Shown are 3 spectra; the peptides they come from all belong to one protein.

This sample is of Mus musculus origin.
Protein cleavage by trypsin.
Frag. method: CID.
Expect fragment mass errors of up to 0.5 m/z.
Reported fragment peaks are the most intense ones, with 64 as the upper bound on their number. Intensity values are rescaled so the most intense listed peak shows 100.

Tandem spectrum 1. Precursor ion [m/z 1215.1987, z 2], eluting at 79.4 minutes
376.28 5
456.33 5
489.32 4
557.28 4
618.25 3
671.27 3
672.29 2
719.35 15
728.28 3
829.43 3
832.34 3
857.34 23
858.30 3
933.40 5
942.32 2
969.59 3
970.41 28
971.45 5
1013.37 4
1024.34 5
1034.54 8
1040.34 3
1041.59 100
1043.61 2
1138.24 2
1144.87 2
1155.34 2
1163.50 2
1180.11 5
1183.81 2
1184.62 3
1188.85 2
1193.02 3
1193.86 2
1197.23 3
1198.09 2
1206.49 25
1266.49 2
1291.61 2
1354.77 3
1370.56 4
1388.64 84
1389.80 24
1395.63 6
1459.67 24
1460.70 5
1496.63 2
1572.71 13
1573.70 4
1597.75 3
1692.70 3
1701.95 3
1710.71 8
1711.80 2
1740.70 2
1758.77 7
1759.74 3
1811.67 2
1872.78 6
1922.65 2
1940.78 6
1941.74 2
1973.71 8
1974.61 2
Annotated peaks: 376.28 is y1+, 456.33 is b2+, 489.32 is y2+, 557.28 is b3+, 618.25 is y3+, 671.27 is b4+, 672.29 is b4+ 13C, 719.35 is y4+, 728.28 is b5+, 829.43 is a6+, 832.34 is y5+, 857.34 is b6+, 858.30 is b6+ 13C, 933.40 is y6+, 942.32 is a7+, 970.41 is b7+, 971.45 is b7+ 13C, 1013.37 is a8+, 1024.34 is b8-NH3+, 1034.54 is y7+, 1041.59 is b8+, 1163.50 is y8+, 1266.49 is b10+, 1291.61 is y9+, 1370.56 is y10-H2O+, 1388.64 is y10+, 1389.80 is y10+ 13C, 1395.63 is b11+, 1459.67 is y11+, 1460.70 is y11+ 13C, 1496.63 is b12+, 1572.71 is y12+, 1573.70 is y12+ 13C, 1597.75 is b13+, 1692.70 is b14-H2O+, 1701.95 is y13+, 1710.71 is b14+, 1711.80 is b14+ 13C, 1758.77 is y14+, 1759.74 is y14+ 13C, 1811.67 is b15+, 1872.78 is y15+, 1940.78 is b16+, 1941.74 is b16+ 13C
ID: (+229.16)-IITNGELAPQETTITEIK(+229.16)
Certainty: confident, 99%
Not ruled out: none

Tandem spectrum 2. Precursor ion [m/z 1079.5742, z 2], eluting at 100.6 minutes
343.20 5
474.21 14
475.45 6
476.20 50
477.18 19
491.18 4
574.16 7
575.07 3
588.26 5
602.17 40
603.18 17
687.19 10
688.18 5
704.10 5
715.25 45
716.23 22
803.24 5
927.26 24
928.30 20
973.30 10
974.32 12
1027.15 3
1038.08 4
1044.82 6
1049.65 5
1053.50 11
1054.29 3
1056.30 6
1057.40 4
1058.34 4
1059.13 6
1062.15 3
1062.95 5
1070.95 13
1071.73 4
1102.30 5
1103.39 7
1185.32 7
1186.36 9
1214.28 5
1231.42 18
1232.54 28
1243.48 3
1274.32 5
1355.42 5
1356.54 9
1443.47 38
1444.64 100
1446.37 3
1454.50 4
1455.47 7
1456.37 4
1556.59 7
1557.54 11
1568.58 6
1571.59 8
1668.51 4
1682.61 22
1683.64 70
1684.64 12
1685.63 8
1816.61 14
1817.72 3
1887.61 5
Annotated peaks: 343.20 is b1+, 474.21 is b2+, 476.20 is y4+, 477.18 is y4+ 13C, 602.17 is b3+, 603.18 is b3+ 13C, 687.19 is y6-NH3+ or a4+, 704.10 is y6+, 715.25 is b4+, 716.23 is b4+ 13C, 803.24 is y7+, 927.26 is b6+, 973.30 is y9+, 1056.30 is b7+, 1057.40 is b7+ 13C, 1102.30 is y10+, 1185.32 is b8+, 1231.42 is y11+, 1355.42 is b10+, 1443.47 is y13+, 1454.50 is b11+, 1556.59 is y14+, 1682.61 is b13+, 1684.64 is y15+, 1685.63 is y15+ 13C
ID: (+229.16)-LMQIPDEEGIVIDGFPR
Certainty: confident, 99%
Not ruled out: none

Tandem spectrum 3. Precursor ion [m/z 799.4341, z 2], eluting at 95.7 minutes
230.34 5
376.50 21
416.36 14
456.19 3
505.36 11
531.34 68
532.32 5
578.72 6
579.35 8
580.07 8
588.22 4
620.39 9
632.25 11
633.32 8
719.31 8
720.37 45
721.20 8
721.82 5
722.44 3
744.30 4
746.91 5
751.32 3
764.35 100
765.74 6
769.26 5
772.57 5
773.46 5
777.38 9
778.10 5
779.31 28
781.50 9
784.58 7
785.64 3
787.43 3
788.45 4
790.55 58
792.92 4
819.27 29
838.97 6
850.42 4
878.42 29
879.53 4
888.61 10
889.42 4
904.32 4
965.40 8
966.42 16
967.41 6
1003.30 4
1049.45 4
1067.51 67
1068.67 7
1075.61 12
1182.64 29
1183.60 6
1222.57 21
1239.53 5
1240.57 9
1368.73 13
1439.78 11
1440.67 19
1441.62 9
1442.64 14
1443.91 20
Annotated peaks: 376.50 is y1+, 416.36 is b1+, 505.36 is y2+, 531.34 is b2+, 532.32 is b2+ 13C, 632.25 is b3+, 720.37 is y4+, 721.20 is y4+ 13C, 751.32 is a4+, 779.31 is b4+, 790.55 is p-H2O++, 819.27 is y5+, 850.42 is a5+, 878.42 is b5+, 879.53 is b5+ 13C, 965.40 is b6+, 966.42 is y6+, 967.41 is y6+ 13C, 1049.45 is y7-H2O+, 1067.51 is y7+, 1068.67 is y7+ 13C, 1075.61 is b7-H2O+, 1182.64 is y8+, 1183.60 is y8+ 13C, 1222.57 is b8+
ID: (+229.16)-WDTFVSQEK(+229.16)
Certainty: confident, 99%
Not ruled out: none

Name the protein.
Adenylate kinase isoenzyme 5 (Ak5, Q920P5).

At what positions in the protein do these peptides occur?
WDTFVSQEK (56-64), IITNGELAPQETTITEIK (186-203), LMQIPDEEGIVIDGFPR (206-222).

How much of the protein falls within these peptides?
The covered part amounts to 44 of 562 residues (8%).